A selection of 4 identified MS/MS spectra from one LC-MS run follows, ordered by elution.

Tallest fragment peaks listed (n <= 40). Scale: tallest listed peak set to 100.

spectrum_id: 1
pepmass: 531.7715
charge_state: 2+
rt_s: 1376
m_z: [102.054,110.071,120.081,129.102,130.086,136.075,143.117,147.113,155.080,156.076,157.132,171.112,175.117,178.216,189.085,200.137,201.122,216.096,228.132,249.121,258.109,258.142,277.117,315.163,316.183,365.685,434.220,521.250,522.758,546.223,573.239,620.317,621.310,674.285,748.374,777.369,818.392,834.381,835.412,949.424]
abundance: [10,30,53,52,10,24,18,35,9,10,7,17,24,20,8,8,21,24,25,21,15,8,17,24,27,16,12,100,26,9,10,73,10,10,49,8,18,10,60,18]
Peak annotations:
ion	m/z
y1	175.117
y3	434.220
y4	521.250
y5	620.317
y6	748.374
y7	835.412
b3	228.132
b4	315.163
y6-H2O 2+	365.685
y7-NH3	818.392
a3	200.137
precursor-H2O 2+	522.758
int GL-CO	143.117
int GL	171.112
int LS	201.122
int SQ	216.096
int GLS	258.142
y5 M+1	621.310
Ranked matches:
1) GGLSQVSVC(cam)R | very high, 99%
Formula: C42H75N15O15S | Bond coverage: 6 of 9 | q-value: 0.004

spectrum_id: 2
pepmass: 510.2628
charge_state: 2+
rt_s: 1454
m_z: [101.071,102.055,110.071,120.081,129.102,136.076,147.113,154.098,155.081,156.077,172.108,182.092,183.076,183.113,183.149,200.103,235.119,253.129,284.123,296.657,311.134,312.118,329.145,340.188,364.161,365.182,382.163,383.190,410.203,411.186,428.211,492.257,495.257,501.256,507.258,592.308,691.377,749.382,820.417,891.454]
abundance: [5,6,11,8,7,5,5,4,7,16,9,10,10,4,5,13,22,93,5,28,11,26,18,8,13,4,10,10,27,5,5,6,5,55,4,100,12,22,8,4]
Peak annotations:
ion	m/z
y1	156.077
y2	253.129
y4	495.257
y5	592.308
y5 2+	296.657
y6	691.377
y7	820.417
y8	891.454
b2	200.103
b3	329.145
b4	428.211
y2-H2O	235.119
y3-H2O	364.161
b2-H2O	182.092
b2-NH3	183.076
b3-H2O	311.134
b3-NH3	312.118
b4-H2O	410.203
b4-NH3	411.186
b5-H2O	507.258
b7-H2O	749.382
a1	101.071
a2	172.108
precursor-H2O 2+	501.256
int PIE	340.188
imm. E	102.055
imm. H	110.071
Ranked matches:
1) QAEVPIEPH | very high, 99%
Formula: C45H70N12O15 | Bond coverage: 7 of 8 | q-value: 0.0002

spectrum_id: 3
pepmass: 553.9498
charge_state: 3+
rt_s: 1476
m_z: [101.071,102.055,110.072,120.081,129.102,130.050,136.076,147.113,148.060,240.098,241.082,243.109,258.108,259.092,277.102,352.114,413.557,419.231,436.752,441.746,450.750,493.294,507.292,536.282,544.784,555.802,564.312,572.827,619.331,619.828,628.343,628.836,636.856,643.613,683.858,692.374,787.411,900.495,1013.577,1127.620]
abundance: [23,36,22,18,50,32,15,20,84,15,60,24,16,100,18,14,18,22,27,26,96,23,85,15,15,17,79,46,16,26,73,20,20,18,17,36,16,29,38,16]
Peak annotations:
ion	m/z
y1	148.060
y2	277.102
b7	787.411
b8	900.495
b8 2+	450.750
b9	1013.577
b9 2+	507.292
b10	1127.620
b10 2+	564.312
b11 2+	628.343
b12 2+	692.374
y1-H2O	130.050
y2-H2O	259.092
b8-H2O 2+	441.746
b10-NH3 2+	555.802
b11-NH3 2+	619.828
b12-NH3 2+	683.858
int QE-H2O	240.098
int NQ	243.109
int QE	258.108
imm. Q	101.071
imm. E	102.055
imm. H	110.072
imm. F	120.081
b11 2+ M+1	628.836
Ranked matches:
1) KVFTHSSLLNQQEE | very high, 99%
Formula: C72H114N20O25 | Bond coverage: 7 of 13 | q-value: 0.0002

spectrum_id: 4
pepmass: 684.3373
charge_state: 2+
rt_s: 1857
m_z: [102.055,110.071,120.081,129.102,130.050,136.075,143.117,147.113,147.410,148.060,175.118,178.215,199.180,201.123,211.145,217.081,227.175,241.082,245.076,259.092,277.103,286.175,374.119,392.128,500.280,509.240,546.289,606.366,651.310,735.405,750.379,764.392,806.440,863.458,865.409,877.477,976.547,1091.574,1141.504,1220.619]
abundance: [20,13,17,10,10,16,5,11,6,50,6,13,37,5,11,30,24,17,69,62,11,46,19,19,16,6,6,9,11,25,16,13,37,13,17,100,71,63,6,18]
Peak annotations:
ion	m/z
y1	148.060
y2	277.103
y3	392.128
y10	1141.504
b2	227.175
b5	606.366
b6	735.405
b7	806.440
b8	877.477
b9	976.547
b10	1091.574
b10 2+	546.289
b11	1220.619
y1-H2O	130.050
y2-H2O	259.092
y3-H2O	374.119
a2	199.180
int DE-CO	217.081
int DE	245.076
int LEHE	509.240
imm. E	102.055
imm. H	110.071
Ranked matches:
1) LLLEHEAAVDEE | very high, 99%
Formula: C59H94N14O23 | Bond coverage: 8 of 11 | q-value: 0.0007

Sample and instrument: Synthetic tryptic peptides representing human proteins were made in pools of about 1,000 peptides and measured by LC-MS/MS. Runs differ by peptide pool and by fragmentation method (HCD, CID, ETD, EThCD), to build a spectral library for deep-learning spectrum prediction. Experimental condition: run type: standard; material: synthetic tryptic peptide pool. The mass spectrometer used was Orbitrap Fusion ETD, with HCD as the fragmentation method. No biological sample was used; the peptides were synthesised.